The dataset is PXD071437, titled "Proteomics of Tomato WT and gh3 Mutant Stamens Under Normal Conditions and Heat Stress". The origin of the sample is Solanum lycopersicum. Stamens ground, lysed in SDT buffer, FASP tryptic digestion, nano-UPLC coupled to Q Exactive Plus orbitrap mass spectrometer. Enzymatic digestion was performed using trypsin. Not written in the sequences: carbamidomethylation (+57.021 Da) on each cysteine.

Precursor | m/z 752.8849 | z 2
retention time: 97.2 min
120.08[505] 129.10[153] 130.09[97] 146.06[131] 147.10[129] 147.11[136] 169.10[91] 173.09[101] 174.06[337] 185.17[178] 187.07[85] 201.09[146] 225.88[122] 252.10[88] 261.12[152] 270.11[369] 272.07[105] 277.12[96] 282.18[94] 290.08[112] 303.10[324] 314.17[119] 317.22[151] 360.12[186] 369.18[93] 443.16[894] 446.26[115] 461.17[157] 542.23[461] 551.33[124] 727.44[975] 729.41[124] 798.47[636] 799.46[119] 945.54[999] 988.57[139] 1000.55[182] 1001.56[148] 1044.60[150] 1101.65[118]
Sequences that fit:
1. [Acetyl]-MEGTVFAPALEGIK, probable, 90%
Elemental formula: C68H109N15O21S | Precursor mass error: -6.0 ppm | Share of listed intensity explained: 72% | Species: Solanum lycopersicum | Residues whose order the peaks leave open: P8-L10, G12-I13
Ion assignments: 120.08 [imm(F)] | 129.10 [y1-H2O] | 130.09 [y1-NH3] | 146.06 [a1] | 147.11 [y1] | 169.10 [int AP] | 174.06 [b1] | 187.07 [int EG] | 282.18 [int PAL] | 303.10 [b2] | 314.17 [int ALE] | 317.22 [y3] | 360.12 [b3] | 443.16 [b4-H2O] | 446.26 [y4] | 461.17 [b4] | 542.23 [b5-H2O] | 727.44 [y7] | 798.47 [y8] | 945.54 [y9] | 1044.60 [y10]